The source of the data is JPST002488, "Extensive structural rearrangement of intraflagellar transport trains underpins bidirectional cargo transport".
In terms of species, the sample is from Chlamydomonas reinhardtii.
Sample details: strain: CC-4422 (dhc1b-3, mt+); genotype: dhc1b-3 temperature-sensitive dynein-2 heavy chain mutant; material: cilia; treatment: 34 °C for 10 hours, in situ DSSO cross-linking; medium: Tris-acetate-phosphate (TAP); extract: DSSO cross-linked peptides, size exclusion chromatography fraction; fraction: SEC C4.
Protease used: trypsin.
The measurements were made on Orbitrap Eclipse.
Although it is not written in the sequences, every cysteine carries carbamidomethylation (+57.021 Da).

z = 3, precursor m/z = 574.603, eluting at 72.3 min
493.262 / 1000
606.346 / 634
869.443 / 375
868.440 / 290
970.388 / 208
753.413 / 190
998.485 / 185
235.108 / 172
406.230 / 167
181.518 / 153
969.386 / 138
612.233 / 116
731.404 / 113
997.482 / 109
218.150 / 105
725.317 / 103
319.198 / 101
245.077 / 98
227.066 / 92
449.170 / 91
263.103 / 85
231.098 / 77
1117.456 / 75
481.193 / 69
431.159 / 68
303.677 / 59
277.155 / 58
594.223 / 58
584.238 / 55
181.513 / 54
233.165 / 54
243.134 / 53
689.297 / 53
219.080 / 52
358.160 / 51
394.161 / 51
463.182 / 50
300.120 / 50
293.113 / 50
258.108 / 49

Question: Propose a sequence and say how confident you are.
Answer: MSTEYLEDFLSSTAK [almost certain]

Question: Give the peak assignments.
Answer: 493.262 -> y5, 606.346 -> y6, 868.440 -> y8, 753.413 -> y7, 235.108 -> DF-28 internal, 406.230 -> y4, 969.386 -> b8, 612.233 -> b5, 997.482 -> y9, 218.150 -> y2, 725.317 -> b6, 319.198 -> y3, 245.077 -> ED internal, 227.066 -> ED-18 internal, 449.170 -> b4, 263.103 -> DF internal, 231.098 -> TE internal, 481.193 -> STEY internal, 431.159 -> b4-18, 303.677 -> y6^2+, 277.155 -> YL internal, 594.223 -> b5-18, 584.238 -> a5, 243.134 -> LE internal, 219.080 -> b2, 358.160 -> LED internal, 394.161 -> TEY internal, 293.113 -> EY internal

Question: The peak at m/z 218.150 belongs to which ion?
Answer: m/z 218.150: y2, the last 2 residues (AK), charge 1+.